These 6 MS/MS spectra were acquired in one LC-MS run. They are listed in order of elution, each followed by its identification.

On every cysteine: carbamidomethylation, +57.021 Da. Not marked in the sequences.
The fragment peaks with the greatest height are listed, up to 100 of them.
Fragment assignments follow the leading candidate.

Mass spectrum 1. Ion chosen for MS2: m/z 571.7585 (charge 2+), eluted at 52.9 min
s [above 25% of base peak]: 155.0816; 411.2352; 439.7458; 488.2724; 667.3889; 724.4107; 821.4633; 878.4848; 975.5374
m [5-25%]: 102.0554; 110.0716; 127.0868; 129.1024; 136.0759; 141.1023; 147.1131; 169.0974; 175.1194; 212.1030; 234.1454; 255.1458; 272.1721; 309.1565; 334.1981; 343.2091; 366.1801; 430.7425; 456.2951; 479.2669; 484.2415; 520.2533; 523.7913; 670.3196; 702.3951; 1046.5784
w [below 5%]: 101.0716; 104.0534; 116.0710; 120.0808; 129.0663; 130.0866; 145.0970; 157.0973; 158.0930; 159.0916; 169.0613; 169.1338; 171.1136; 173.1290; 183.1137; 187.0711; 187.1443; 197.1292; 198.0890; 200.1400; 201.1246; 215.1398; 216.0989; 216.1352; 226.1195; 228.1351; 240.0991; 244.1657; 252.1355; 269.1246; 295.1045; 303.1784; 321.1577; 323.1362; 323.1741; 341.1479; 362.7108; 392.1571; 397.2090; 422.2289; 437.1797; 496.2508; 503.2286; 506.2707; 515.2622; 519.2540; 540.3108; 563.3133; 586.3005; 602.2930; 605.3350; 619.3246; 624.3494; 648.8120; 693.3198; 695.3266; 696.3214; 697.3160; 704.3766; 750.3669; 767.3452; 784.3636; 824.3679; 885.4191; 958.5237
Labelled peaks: 147.1131 [y1 +K], 234.1454 [y2 +S], 397.2090 [y3 +Y], 484.2415 [y4 +S], 670.3196 [y5 +W], 784.3636 [y6 +N], 885.4191 [y7 +T], 187.0711 [b2 +EG], 129.1024 [y1-H2O], 130.0866 [y1-NH3], 216.1352 [y2-H2O], 169.0613 [b2-H2O], 240.0991 [b3-H2O], 341.1479 [b4-H2O], 102.0554 [a1], 136.0759 [Imm-Y], 159.0916 [Imm-W]
Candidate: EGATNWSYSK (confidence 0.90)

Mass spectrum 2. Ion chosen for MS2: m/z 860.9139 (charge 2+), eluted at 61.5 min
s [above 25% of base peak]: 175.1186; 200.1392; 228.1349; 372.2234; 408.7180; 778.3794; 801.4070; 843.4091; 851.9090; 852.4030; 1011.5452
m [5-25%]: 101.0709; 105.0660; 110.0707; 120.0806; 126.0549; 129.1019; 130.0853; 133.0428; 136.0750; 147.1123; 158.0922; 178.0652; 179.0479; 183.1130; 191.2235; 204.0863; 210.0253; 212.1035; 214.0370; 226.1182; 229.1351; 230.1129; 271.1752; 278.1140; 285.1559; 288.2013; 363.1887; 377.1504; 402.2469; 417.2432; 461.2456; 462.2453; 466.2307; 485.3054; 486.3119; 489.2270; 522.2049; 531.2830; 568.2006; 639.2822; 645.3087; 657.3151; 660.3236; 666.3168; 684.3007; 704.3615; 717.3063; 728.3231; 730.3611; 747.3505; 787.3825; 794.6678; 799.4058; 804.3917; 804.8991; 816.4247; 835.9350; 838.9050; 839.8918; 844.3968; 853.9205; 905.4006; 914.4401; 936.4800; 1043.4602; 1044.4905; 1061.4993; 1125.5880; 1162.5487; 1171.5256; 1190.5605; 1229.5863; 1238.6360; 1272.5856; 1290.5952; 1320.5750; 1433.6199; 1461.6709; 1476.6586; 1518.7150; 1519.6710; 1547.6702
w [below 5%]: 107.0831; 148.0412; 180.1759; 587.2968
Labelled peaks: 175.1186 [y1 +R], 288.2013 [y2 +I], 402.2469 [y3 +N], 531.2830 [y4 +E], 660.3236 [y5 +E], 816.4247 [y6 +R], 466.2307 [y7++ +D], 645.3087 [y10++ +TQE], 747.3505 [y12++ +GF], 228.1349 [b2 +NL], 285.1559 [b3 +G], 905.4006 [b8], 1061.4993 [b9 +R], 1190.5605 [b10 +E], 1433.6199 [b12 +EN], 717.3063 [b12++], 158.0922 [y1-NH3], 271.1752 [y2-NH3], 799.4058 [y6-NH3], 914.4401 [y7-NH3], 1043.4602 [y8-NH3], 1171.5256 [y9-NH3], 1272.5856 [y10-NH3], 1476.6586 [y12-NH3], 1044.4905 [b9-NH3], 200.1392 [a2], 1162.5487 [a10], 851.9090 [p-H2O++], 852.4030 [p-NH3++], 212.1035 [internal-TQ-H2O], 230.1129 [internal-TQ], 101.0709 [Imm-Q], 120.0806 [Imm-F]
Candidate: NLGFTQEDREENIR (confidence 0.99)

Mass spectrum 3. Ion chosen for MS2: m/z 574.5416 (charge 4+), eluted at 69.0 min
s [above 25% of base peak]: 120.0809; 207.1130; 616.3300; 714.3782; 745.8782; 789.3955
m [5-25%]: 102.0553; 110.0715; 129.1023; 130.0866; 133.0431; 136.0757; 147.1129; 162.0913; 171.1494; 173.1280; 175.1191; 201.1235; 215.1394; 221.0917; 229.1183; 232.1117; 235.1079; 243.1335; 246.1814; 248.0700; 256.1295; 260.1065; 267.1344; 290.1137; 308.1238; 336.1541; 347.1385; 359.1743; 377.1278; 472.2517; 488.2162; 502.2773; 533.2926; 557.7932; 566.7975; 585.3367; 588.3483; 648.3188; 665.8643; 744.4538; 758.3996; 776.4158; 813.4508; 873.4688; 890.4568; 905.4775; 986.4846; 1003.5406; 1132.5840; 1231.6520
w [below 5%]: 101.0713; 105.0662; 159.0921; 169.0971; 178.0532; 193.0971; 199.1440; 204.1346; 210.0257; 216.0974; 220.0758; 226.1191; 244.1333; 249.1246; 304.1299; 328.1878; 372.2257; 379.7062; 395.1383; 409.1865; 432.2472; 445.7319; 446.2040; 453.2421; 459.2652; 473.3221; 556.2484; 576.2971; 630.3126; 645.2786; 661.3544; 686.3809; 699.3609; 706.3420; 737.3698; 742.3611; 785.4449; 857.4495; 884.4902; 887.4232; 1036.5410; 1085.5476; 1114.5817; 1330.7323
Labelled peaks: 175.1191 [y1 +R], 473.3221 [y4 +AVK], 588.3483 [y5 +D], 873.4688 [y8 +EGV], 1036.5410 [y9 +Y], 706.3420 [y12++ +CTN], 472.2517 [b4], 585.3367 [b5 +I], 714.3782 [b6 +E], 813.4508 [b7 +V], 884.4902 [b8 +A], 630.3126 [b11++ +CTN], 1132.5840 [y10-H2O], 566.7975 [y10-H2O++], 686.3809 [a6], 102.0553 [Imm-E], 133.0431 [Imm-C(cam)], 136.0757 [Imm-Y]
Candidate: IRSDIEVACTNYEGVDAVKR (confidence 0.90)

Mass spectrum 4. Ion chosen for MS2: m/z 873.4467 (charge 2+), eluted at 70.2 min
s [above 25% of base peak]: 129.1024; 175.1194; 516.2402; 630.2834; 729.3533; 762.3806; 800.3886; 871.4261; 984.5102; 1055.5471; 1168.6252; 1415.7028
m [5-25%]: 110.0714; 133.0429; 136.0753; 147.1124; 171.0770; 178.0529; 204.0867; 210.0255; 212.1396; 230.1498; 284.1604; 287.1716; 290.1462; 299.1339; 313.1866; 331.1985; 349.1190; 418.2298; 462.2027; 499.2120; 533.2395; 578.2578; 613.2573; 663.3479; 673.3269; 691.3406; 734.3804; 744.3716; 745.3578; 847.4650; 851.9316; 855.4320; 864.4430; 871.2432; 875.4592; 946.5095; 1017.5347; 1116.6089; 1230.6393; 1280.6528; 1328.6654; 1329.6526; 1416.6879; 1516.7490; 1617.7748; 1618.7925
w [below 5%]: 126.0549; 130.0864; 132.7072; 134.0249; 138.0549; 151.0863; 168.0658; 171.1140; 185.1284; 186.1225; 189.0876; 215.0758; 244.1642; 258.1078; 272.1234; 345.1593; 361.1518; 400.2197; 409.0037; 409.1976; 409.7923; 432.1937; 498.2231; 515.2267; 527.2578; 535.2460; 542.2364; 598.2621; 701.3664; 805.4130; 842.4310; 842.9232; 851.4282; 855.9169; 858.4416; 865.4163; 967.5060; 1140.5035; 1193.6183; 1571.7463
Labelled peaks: 175.1194 [y1 +R], 290.1462 [y2 +D], 516.2402 [y4 +PE], 630.2834 [y5 +N], 729.3533 [y6 +V], 800.3886 [y7 +A], 871.4261 [y8 +A], 984.5102 [y9 +L], 1055.5471 [y10 +A], 1168.6252 [y11 +L], 1328.6654 [y12 +C], 1415.7028 [y13 +S], 1516.7490 [y14 +T], 1617.7748 [y15 +T], 230.1498 [b2 +KT], 331.1985 [b3 +T], 418.2298 [b4 +S], 578.2578 [b5 +C], 691.3406 [b6 +L], 762.3806 [b7 +A], 875.4592 [b8 +L], 946.5095 [b9 +A], 1017.5347 [b10 +A], 1116.6089 [b11 +V], 1230.6393 [b12 +N], 1571.7463 [b15 +PED], 498.2231 [y4-H2O], 499.2120 [y4-NH3], 613.2573 [y5-NH3], 212.1396 [b2-H2O], 313.1866 [b3-H2O], 400.2197 [b4-H2O], 673.3269 [b6-H2O], 744.3716 [b7-H2O], 745.3578 [b7-NH3], 858.4416 [b8-NH3], 663.3479 [a6], 847.4650 [a8], 864.4430 [p-H2O++], 171.0770 [internal-TS-H2O], 171.1140 [internal-AV], 185.1284 [internal-LA], 189.0876 [internal-TS], 345.1593 [internal-CLA], 349.1190 [internal-TSC], 361.1518 [internal-SCL], 432.1937 [internal-SCLA], 462.2027 [internal-TSCL], 133.0429 [Imm-C(cam)]
Candidate: KTTSCLALAAVNPEDR (confidence 0.99)

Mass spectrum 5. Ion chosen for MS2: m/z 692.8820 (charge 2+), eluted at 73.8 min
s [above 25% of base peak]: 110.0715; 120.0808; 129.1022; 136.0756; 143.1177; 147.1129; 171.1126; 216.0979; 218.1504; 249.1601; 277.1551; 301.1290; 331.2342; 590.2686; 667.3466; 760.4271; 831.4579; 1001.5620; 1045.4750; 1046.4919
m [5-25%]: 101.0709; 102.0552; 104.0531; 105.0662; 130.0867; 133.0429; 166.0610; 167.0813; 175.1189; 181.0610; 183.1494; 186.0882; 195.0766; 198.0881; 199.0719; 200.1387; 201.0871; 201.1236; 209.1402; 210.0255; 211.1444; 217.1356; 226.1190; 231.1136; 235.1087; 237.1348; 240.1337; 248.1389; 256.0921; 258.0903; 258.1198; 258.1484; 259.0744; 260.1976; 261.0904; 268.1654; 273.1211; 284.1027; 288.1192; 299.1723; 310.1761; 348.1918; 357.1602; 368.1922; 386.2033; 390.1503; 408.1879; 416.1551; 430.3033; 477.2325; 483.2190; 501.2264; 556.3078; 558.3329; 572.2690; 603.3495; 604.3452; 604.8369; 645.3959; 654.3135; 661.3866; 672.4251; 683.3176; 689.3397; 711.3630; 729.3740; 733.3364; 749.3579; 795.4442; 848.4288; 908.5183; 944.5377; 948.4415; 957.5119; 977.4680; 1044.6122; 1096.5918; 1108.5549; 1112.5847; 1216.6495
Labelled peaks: 147.1129 [y1 +K], 310.1761 [y2 +Y], 667.3466 [y5 +PM(ox)L], 795.4442 [y6 +K], 277.1551 [b2 +LY], 348.1918 [b3 +A], 477.2325 [b4 +E], 129.1022 [y1-H2O], 130.0867 [y1-NH3], 603.3495 [y5-CH4SO], 1044.6122 [y9-CH4SO], 249.1601 [a2], 102.0552 [Imm-E], 104.0531 [Imm-M], 136.0756 [Imm-Y]
Candidate: LYAELKPM(ox)LYK (confidence 0.99)

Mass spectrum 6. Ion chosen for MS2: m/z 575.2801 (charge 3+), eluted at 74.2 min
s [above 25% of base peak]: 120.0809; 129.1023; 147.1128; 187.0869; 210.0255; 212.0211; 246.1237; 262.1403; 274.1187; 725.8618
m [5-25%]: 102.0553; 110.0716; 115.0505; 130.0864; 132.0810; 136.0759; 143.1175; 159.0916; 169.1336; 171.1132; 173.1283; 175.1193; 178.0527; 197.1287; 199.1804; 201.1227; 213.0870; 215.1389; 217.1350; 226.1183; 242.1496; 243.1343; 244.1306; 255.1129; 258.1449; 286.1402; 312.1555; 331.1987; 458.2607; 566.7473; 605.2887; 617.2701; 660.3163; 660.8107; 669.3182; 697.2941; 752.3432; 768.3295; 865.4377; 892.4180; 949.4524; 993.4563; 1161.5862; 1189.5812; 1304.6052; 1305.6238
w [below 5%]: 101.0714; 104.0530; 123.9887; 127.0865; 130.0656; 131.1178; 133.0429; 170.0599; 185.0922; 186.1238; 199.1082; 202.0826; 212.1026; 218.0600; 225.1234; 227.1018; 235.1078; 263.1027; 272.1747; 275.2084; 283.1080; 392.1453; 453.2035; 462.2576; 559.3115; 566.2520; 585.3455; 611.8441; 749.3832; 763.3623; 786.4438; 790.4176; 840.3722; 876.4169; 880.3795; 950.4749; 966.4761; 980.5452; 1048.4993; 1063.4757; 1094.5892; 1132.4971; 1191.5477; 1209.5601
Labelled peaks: 147.1128 [y1 +K], 262.1403 [y2 +D], 458.2607 [y4 +PV], 559.3115 [y5 +T], 1209.5601 [y10], 605.2887 [y10++], 669.3182 [y11++ +Q], 725.8618 [y12++ +L], 274.1187 [b2 +SW], 129.1023 [y1-H2O], 130.0864 [y1-NH3], 244.1306 [y2-H2O], 1191.5477 [y10-H2O], 660.8107 [y11-NH3++], 660.3163 [b5-H2O], 246.1237 [a2], 312.1555 [internal-PVD], 101.0714 [Imm-Q], 102.0553 [Imm-E], 136.0759 [Imm-Y], 159.0916 [Imm-W]
Candidate: SWLQYSRDETPVDK (confidence 0.99)

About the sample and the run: Sample source (organism): Dreissena rostriformis bugensis. Quagga mussels (Dreissena bugensis) were exposed for nine days to microplastic particles of polyamide, polyethylene terephthalate, polystyrene or polylactic acid, or to ground mussel shell as a natural particle control. Behaviour, antioxidant enzyme activity and the digestive gland proteome were compared between exposure groups. Experimental condition: material: digestive gland. Digestion: trypsin. Acquired on Q Exactive HF-X.